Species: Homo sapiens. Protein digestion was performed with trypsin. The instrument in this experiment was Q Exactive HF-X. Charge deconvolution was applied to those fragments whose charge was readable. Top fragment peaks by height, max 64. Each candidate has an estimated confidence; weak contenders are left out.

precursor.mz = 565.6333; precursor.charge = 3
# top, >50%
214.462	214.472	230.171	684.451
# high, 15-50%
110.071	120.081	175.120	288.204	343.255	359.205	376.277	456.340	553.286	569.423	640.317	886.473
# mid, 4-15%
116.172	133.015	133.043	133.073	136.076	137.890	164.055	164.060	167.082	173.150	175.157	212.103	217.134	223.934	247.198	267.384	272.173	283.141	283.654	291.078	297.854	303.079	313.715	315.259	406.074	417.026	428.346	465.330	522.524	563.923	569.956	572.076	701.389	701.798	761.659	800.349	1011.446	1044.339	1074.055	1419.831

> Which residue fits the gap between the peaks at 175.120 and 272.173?
The two peaks differ by 97.053; this matches proline (P), residue mass 97.053.

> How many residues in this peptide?
13 residues.

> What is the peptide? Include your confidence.
[+229.1629]-LLIDPNC[+57.0215]SGHSPR 99%

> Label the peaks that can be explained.
y1 at 175.120; y2 at 272.173; y3 at 359.205; y5 at 553.286; y6 at 640.317; y7 at 800.349; y9 at 1011.446; b1 at 343.255; b2 at 456.340; b3 at 569.423; b4 at 684.451; a1 at 315.259; a2 at 428.346; imm(H) at 110.071; imm(C(cam)) at 133.043; tag ion at 230.171

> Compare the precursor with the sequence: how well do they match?
The expected m/z is 565.6330, making the error +0.5 ppm.

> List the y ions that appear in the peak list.
y1, y2, y3, y5, y6, y7 and y9.

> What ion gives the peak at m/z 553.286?
The annotation at m/z 553.286 is y5, which stands for the last 5 residues (GHSPR), charge 1+.